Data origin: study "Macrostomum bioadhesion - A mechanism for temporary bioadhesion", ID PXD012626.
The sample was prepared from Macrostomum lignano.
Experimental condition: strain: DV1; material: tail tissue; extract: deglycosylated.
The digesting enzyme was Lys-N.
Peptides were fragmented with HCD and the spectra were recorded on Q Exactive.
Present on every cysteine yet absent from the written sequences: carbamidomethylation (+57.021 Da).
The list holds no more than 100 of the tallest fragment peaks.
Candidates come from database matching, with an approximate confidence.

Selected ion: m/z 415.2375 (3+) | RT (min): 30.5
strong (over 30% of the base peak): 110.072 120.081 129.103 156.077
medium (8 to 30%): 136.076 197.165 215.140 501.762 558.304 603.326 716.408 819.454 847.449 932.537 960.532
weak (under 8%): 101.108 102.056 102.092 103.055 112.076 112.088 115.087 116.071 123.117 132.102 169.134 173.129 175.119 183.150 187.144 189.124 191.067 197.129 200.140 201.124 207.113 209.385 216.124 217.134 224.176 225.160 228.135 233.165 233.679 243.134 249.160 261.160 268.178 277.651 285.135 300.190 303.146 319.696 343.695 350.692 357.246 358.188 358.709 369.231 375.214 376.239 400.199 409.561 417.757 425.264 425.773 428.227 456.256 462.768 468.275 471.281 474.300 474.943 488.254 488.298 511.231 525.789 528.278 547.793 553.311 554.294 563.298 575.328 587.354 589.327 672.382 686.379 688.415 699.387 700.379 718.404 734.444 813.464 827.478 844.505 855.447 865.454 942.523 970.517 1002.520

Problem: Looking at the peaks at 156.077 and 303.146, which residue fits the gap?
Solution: Difference 147.069, in line with phenylalanine (F) (residue mass 147.068).

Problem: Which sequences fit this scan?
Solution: KLFARVEPFH, 0.99

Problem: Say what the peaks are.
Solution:
| m/z | ion |
|---|---|
| 101.11 | a1 |
| 102.06 | immonium E |
| 110.07 | immonium H |
| 112.09 | immonium R-NH3 |
| 120.08 | immonium F |
| 156.08 | y1 |
| 224.18 | b2-H2O |
| 225.16 | b2-NH3 |
| 233.17 | int. LF-CO |
| 261.16 | int. LF |
| 285.14 | y2-H2O |
| 300.19 | b5-NH3++ |
| 303.15 | y2 |
| 375.21 | int. FAR |
| 400.20 | y3 |
| 409.56 | precursor-NH3+++ |
| 428.23 | y7++ |
| 456.26 | int. ARVE |
| 462.77 | b8-NH3++ |
| 471.28 | b8++ |
| 488.30 | int. LFAR |
| 501.76 | y8++ |
| 511.23 | y4-H2O |
| 558.30 | y9++ |
| 827.48 | b7-NH3 |
| 844.51 | b7 |
| 855.45 | y7 |
| 1002.52 | y8 |

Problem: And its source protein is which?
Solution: Calcium-transporting ATPase (A0A1I8HT55), residues 701 to 710; number of other genes with the same peptide: 13.

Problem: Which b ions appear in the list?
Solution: b7 and b8.

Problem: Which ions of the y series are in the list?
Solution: y1, y2, y3, y7, y8 and y9.